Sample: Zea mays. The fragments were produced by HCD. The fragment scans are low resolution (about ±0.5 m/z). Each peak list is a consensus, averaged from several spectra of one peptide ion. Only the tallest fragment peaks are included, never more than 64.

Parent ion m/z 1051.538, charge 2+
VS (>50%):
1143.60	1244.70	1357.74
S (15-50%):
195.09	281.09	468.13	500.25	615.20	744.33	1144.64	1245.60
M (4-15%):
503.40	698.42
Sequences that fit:
* NPSADM(ox)LLTADELNVELIK [60%]
What each peak is: 195.09: b(2)-NH3, 281.09: b(3)-H2O, 468.13: b(5)-NH3, 615.20: b(6)-NH3, 698.42: y(6)-NH3, 1143.60: y(10), 1144.64: y(10) iso1, 1244.70: y(11), 1245.60: y(11) iso1, 1357.74: y(12)